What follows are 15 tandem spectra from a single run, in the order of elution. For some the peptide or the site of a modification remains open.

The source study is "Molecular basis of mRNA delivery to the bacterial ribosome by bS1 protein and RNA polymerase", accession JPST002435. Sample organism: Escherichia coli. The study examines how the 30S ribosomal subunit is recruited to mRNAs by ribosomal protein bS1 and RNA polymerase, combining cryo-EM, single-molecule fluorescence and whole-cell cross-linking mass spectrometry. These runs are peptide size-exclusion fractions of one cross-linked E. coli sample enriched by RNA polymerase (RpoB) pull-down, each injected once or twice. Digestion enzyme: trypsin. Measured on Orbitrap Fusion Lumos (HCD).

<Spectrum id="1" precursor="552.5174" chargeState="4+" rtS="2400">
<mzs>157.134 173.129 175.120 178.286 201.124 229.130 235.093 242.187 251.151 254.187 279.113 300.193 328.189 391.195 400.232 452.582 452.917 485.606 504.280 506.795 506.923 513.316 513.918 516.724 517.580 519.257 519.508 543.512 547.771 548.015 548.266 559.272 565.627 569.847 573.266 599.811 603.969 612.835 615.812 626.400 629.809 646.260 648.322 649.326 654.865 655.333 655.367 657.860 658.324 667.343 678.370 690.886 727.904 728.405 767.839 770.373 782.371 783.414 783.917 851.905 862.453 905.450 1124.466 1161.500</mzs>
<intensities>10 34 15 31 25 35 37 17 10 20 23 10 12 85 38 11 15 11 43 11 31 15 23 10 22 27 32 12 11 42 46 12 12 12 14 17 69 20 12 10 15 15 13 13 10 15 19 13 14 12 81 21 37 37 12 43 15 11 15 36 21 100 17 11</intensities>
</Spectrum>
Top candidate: RFHTLSGGKPQVEGAEDYTD
Estimated probability: 50%
Annotated peaks:
235.093  y2
655.367  b5
328.189  b5^2
654.865  b12^2
783.414  b15^2
565.627  b16^3
905.450  b17^2
603.969  b17^3
658.324  b18^3
767.839  y15-H2O^2
548.015  parent-H2O^4
548.266  parent-H2O^4 13C
783.917  b15^2 13C

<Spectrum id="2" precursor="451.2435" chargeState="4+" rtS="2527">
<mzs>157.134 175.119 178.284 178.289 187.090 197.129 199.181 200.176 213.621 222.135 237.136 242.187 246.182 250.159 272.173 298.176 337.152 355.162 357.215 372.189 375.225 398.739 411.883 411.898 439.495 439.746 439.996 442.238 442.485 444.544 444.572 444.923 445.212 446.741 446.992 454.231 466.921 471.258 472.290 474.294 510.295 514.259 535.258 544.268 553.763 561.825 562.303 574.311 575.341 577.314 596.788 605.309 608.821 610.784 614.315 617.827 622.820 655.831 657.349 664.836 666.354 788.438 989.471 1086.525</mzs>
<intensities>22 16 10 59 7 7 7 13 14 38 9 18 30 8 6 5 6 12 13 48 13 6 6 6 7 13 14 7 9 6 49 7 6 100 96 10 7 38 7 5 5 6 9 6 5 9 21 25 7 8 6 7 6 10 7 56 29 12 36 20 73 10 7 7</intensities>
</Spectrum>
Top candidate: KQDVPSFRPGDTVEVK
Estimated probability: 99%
Annotated peaks:
246.182  y2
375.225  y3
474.294  y4
575.341  y5
574.311  y10^2
617.827  y11^2
666.354  y12^2
444.572  y12^3
372.189  b3
471.258  b4
614.315  b11^2
664.836  b12^2
357.215  y3-H2O
608.821  y11-H2O^2
657.349  y12-H2O^2
355.162  b3-NH3
454.231  b4-NH3
605.309  b11-H2O^2
655.831  b12-H2O^2
446.741  parent-H2O^4
446.992  parent-NH3^4
197.129  internal VP

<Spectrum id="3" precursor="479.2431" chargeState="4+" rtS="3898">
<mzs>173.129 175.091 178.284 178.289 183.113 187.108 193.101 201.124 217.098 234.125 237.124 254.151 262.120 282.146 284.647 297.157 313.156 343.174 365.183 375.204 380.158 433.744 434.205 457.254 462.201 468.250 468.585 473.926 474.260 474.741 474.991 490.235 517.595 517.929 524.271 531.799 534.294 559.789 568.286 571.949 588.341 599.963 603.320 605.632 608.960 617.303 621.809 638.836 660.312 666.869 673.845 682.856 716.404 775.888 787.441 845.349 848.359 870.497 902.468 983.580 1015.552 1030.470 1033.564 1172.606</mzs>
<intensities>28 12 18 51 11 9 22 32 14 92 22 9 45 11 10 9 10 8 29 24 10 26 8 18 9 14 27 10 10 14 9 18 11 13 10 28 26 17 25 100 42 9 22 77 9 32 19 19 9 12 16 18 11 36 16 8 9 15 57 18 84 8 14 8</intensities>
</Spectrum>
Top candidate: VTYGEHVFDFGKPFE[+14.0157]K
Estimated probability: 35%
Annotated peaks:
534.294  y4
433.744  y7^2
682.856  y11^2
775.888  y13^2
517.595  y13^3
571.949  y14^3
605.632  y15^3
201.124  b2
673.845  y11-H2O^2
183.113  b2-H2O
1030.470  b9-H2O
173.129  a2
474.741  parent-H2O^4
474.991  parent-NH3^4
517.929  y13^3 13C

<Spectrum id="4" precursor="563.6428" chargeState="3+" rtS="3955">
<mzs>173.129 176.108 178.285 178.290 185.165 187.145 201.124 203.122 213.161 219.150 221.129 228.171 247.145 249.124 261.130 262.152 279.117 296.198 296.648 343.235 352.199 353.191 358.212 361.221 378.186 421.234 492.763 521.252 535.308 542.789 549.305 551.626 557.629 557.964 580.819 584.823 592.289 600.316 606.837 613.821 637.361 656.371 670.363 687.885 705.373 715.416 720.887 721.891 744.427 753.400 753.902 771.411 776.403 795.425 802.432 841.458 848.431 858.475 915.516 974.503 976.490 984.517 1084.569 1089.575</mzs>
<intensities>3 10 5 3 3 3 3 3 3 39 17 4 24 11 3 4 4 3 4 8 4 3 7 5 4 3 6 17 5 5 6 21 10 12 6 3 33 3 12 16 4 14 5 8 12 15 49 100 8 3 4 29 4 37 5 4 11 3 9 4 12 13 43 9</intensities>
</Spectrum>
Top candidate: unknown

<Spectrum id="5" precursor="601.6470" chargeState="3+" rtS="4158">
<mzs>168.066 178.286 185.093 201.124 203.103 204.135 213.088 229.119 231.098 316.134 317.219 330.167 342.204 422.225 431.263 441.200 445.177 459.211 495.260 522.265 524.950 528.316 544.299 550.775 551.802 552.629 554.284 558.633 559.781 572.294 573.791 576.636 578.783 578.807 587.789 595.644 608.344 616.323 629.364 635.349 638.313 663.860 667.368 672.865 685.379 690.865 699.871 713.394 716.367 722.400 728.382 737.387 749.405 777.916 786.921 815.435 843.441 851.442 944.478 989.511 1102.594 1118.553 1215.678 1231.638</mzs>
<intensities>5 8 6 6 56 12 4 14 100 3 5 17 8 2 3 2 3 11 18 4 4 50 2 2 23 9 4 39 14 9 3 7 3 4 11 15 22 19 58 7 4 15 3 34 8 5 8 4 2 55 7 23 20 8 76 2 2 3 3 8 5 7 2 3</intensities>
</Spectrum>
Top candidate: unidentified

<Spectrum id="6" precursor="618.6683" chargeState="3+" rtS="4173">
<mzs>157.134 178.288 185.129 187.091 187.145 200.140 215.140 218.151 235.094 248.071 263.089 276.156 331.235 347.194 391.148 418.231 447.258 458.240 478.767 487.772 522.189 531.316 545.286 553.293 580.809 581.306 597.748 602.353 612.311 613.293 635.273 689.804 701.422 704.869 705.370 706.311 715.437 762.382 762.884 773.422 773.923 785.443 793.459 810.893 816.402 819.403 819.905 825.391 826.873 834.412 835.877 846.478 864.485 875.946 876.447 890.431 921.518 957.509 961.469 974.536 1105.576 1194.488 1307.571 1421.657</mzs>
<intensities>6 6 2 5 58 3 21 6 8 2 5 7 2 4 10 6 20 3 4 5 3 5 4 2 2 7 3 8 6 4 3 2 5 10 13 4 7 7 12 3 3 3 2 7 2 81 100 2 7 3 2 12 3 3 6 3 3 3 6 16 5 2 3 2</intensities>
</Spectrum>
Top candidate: RGDYLGATVQVIPHITN
Estimated probability: 60%
Annotated peaks:
347.194  y3
581.306  y5
793.459  y7
921.518  y8
834.412  b8
580.809  b11^2
816.402  b8-H2O
458.240  b9-H2O^2

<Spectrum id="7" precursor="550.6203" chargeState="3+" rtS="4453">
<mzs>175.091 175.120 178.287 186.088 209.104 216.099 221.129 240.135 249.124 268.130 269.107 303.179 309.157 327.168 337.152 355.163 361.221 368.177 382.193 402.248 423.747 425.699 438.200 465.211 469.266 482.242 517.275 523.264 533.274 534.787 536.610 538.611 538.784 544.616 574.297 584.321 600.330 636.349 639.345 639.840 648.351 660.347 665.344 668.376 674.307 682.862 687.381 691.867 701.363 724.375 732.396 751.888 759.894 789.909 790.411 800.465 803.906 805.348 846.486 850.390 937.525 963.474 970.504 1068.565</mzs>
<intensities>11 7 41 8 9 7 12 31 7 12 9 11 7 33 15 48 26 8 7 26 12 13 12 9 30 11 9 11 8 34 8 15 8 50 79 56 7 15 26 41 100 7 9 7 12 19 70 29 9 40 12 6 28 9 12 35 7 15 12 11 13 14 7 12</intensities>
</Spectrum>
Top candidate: AN[-17.0265]VSQVMHIIGDVAGR
Estimated probability: 60%
Annotated peaks:
175.120  y1
303.179  y3
402.248  y4
517.275  y5
574.297  y6
687.381  y7
800.465  y8
937.525  y9
469.266  y9^2
1068.565  y10
534.787  y10^2
584.321  y11^2
648.351  y12^2
691.867  y13^2
789.909  y15^2
268.130  b3
355.163  b4
850.390  b8
425.699  b8^2
963.474  b9
482.242  b9^2
538.784  b10^2
639.345  y12-H2O^2
639.840  y12-NH3^2
682.862  y13-H2O^2
732.396  y14-H2O^2
337.152  b4-H2O
465.211  b5-H2O
665.344  b13-H2O^2
240.135  a3
327.168  a4
544.616  parent-H2O^3
216.099  internal SQ
269.107  internal MH
368.177  internal VMH
382.193  internal MHI
790.411  y15^2 13C

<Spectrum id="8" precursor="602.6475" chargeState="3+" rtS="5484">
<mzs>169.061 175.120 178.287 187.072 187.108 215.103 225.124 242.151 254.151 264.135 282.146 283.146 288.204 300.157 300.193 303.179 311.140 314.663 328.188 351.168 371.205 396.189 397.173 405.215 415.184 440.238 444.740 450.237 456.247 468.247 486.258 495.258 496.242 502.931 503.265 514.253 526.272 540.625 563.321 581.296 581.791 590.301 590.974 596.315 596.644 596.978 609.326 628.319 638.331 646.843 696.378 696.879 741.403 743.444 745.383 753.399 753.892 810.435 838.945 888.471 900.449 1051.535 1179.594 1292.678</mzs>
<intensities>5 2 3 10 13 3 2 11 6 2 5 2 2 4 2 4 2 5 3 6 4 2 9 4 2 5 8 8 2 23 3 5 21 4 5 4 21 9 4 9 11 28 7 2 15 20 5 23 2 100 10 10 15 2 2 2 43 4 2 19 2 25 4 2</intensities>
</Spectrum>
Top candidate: EGLN[+0.9840]VLQYFISTHGAR
Estimated probability: 99%
Annotated peaks:
175.120  y1
303.179  y3
440.238  y4
628.319  y6
314.663  y6^2
741.403  y7
371.205  y7^2
888.471  y8
444.740  y8^2
1051.535  y9
526.272  y9^2
1179.594  y10
590.301  y10^2
1292.678  y11
646.843  y11^2
696.378  y12^2
753.892  y13^2
502.931  y13^3
810.435  y14^2
540.625  y14^3
838.945  y15^2
187.072  b2
300.157  b3
415.184  b4
514.253  b5
581.296  y10-H2O^2
581.791  y10-NH3^2
638.331  y11-NH3^2
745.383  y13-NH3^2
169.061  b2-H2O
282.146  b3-H2O
397.173  b4-H2O
496.242  b5-H2O
609.326  b6-H2O
900.449  b8-H2O
486.258  a5
596.644  parent-H2O^3
187.108  internal N[+0.9840]V-CO
215.103  internal N[+0.9840]V
242.151  internal LQ
283.146  internal YF-CO
311.140  internal YF
328.188  internal LN[+0.9840]V
405.215  internal LQY
456.247  internal N[+0.9840]VLQ
503.265  y13^3 13C
596.978  parent-H2O^3 13C
696.879  y12^2 13C

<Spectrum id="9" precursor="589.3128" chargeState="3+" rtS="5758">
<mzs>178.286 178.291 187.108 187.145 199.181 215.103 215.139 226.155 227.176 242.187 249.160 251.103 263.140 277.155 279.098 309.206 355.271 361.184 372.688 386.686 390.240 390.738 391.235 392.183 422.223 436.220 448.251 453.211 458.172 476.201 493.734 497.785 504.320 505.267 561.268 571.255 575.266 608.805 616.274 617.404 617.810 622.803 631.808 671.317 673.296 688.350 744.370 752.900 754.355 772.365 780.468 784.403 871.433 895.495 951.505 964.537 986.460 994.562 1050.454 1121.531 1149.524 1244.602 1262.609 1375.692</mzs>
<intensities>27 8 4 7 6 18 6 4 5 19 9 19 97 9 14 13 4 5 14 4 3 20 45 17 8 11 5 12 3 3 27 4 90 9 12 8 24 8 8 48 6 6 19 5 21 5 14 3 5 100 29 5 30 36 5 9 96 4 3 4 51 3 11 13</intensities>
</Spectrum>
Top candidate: DSLHYGVVDYLIKPF
Estimated probability: 99%
Annotated peaks:
263.140  y2
391.235  y3
504.320  y4
617.404  y5
309.206  y5^2
780.468  y6
390.738  y6^2
895.495  y7
448.251  y7^2
994.562  y8
497.785  y8^2
453.211  b4
616.274  b5
673.296  b6
772.365  b7
386.686  b7^2
871.433  b8
436.220  b8^2
986.460  b9
493.734  b9^2
1149.524  b10
575.266  b10^2
1262.609  b11
631.808  b11^2
1375.692  b12
688.350  b12^2
754.355  b7-H2O
1244.602  b11-H2O
622.803  b11-H2O^2
744.370  a7
1121.531  a10
187.108  internal VD-CO
199.181  internal LI-CO
215.103  internal VD
226.155  internal KP
227.176  internal LI
242.187  internal IK
249.160  internal YL-CO
251.103  internal DY-CO
277.155  internal YL
279.098  internal DY
355.271  internal LIK
390.240  internal YLI
392.183  internal DYL
505.267  internal DYLI

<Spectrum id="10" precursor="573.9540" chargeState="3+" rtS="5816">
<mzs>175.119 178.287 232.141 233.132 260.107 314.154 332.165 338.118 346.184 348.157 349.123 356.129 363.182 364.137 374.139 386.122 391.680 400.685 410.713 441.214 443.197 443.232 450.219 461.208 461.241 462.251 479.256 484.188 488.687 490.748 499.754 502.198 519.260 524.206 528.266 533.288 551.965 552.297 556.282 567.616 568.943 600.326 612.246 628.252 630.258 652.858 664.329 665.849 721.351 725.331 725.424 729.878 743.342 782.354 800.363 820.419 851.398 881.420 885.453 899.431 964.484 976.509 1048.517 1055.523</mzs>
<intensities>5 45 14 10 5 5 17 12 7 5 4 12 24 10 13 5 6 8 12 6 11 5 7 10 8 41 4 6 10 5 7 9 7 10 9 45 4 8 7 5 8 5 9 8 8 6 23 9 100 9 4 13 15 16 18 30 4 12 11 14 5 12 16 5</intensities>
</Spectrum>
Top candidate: none found

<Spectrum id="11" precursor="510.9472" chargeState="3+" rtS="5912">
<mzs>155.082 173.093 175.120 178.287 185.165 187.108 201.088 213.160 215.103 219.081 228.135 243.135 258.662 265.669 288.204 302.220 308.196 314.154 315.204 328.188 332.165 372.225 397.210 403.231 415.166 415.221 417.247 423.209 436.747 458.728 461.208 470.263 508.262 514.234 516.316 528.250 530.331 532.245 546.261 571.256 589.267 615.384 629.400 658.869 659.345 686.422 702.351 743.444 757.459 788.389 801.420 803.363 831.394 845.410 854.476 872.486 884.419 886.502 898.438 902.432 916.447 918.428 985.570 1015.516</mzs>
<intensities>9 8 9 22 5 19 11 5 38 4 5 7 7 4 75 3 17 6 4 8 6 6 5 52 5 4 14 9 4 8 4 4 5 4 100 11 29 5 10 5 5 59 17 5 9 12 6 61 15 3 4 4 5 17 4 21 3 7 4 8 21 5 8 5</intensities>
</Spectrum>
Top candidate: AE[+14.0157]ISMLEGAVLDIR
Estimated probability: 85%
Annotated peaks:
175.120  y1
288.204  y2
403.231  y3
516.316  y4
258.662  y4^2
615.384  y5
308.196  y5^2
686.422  y6
743.444  y7
372.225  y7^2
872.486  y8
436.747  y8^2
985.570  y9
658.869  y12^2
215.103  b2
328.188  b3
415.221  b4
546.261  b5
659.345  b6
788.389  b7
845.410  b8
916.447  b9
1015.516  b10
854.476  y8-H2O
397.210  b4-H2O
528.250  b5-H2O
898.438  b9-H2O
187.108  a2
185.165  internal VL-CO
213.160  internal VL
219.081  internal SM
228.135  internal GAV
243.135  internal LE
314.154  internal ISM-H2O
332.165  internal ISM
461.208  internal SMLE

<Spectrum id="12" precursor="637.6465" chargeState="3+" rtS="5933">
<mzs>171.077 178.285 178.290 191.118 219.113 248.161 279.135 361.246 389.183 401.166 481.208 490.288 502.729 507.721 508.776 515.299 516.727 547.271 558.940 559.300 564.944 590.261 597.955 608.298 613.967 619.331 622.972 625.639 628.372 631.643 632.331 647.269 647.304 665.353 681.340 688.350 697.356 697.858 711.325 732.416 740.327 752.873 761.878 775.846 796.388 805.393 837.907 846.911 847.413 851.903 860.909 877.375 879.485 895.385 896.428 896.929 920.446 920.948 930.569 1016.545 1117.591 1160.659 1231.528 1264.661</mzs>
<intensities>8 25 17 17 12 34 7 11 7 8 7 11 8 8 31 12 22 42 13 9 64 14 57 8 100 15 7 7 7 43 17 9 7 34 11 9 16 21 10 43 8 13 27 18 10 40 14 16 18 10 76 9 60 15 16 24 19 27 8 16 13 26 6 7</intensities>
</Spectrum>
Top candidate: AFT[-18.0106]SEEFTHFLEELTK
Estimated probability: 40%
Other possibilities: AFTS[-18.0106]EEFTHFLEELTK, 15%; AFTSE[-18.0106]EFTHFLEELTK, 15%; AFTSEE[-18.0106]FTHFLEELTK, 15%
Annotated peaks, taking the likeliest candidate:
248.161  y2
361.246  y3
490.288  y4
619.331  y5
732.416  y6
879.485  y7
1016.545  y8
508.776  y8^2
1117.591  y9
559.300  y9^2
1264.661  y10
697.356  y11^2
761.878  y12^2
805.393  y13^2
846.911  y14^2
564.944  y14^3
920.446  y15^2
613.967  y15^3
219.113  b2
389.183  b4
647.269  b6
895.385  b8
516.727  b9^2
590.261  b10^2
711.325  b12^2
775.846  b13^2
688.350  y11-H2O^2
752.873  y12-H2O^2
796.388  y13-H2O^2
837.907  y14-H2O^2
877.375  b8-H2O
507.721  b9-H2O^2
191.118  a2
631.643  parent-H2O^3
171.077  internal T[-18.0106]S
697.858  y11^2 13C
847.413  y14^2 13C
920.948  y15^2 13C

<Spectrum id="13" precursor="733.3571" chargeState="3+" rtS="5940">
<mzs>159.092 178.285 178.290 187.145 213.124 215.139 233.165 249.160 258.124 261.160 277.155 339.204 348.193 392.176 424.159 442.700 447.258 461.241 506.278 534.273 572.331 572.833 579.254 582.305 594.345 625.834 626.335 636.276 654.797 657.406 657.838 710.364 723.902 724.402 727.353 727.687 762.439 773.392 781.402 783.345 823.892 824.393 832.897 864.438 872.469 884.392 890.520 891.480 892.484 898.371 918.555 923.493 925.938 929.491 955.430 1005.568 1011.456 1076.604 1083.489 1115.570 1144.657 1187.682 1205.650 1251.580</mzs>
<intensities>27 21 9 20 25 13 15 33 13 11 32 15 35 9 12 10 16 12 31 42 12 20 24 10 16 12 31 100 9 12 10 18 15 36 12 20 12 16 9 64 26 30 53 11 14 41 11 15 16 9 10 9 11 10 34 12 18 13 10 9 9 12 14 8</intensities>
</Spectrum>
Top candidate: YIAWPLQGWQATFGGGDHPP
Estimated probability: 99%
Annotated peaks:
213.124  y2
579.254  y6
636.276  y7
783.345  y8
392.176  y8^2
884.392  y9
442.700  y9^2
955.430  y10
1083.489  y11
832.897  y16^2
925.938  y17^2
277.155  b2
348.193  b3
534.273  b4
872.469  b7
929.491  b8
1115.570  b9
654.797  y13-H2O^2
823.892  y16-H2O^2
249.160  a2
506.278  a4
727.353  parent-H2O^3
727.687  parent-NH3^3
258.124  internal AW
339.204  internal PLQ
582.305  internal PLQGW
710.364  internal PLQGWQ
159.092  immonium W
824.393  y16-H2O^2 13C

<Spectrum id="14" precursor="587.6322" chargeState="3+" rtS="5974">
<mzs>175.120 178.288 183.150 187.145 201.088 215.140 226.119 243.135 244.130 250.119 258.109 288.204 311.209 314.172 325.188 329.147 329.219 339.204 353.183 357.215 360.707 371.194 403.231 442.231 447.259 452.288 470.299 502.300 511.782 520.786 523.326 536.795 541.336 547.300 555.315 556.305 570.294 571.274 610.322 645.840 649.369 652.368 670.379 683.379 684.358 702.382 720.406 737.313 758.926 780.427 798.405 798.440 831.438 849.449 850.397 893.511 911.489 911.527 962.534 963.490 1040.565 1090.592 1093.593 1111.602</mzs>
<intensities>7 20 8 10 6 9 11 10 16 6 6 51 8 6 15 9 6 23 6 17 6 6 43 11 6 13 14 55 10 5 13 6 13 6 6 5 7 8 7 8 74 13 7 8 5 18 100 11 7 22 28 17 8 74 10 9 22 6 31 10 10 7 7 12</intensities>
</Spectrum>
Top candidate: NYTTEQILDLFFEK
Estimated probability: 80%
Annotated peaks:
570.294  y4
683.379  y5
798.405  y6
911.489  y7
737.313  b6
850.397  b7
963.490  b8
250.119  a2

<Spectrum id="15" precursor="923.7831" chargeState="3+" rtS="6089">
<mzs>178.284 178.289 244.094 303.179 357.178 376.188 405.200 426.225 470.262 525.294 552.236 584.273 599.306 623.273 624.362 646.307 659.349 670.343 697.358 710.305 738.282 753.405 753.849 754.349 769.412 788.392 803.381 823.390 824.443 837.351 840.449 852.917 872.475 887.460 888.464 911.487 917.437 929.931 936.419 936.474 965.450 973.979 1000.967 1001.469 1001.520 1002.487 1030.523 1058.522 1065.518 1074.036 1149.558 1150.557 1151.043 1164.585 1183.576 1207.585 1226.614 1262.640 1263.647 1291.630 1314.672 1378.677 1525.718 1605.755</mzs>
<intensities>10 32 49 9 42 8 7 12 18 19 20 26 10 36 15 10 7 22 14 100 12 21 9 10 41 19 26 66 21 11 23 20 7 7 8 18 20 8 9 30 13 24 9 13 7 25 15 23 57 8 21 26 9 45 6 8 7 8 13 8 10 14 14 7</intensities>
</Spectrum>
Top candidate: DQIIEAVAAM[+31.9898]SVMDVVELISAM[+15.9949]EEK
Estimated probability: 70%
Other possibilities: DQIIEAVAAMSVM[+31.9898]DVVELISAM[+15.9949]EEK, 20%
Annotated peaks, taking the likeliest candidate:
405.200  y3
552.236  y4
623.273  y5
710.305  y6
823.390  y7
936.474  y8
1065.518  y9
1164.585  y10
1263.647  y11
1378.677  y12
929.931  y16^2
965.450  y17^2
1000.967  y18^2
244.094  b2
357.178  b3
470.262  b4
599.306  b5
670.343  b6
769.412  b7
840.449  b8
911.487  b9
1605.755  b15
646.307  y6-CH4SO
872.475  y8-CH4SO
1001.520  y9-CH4SO
1001.469  y18^2 13C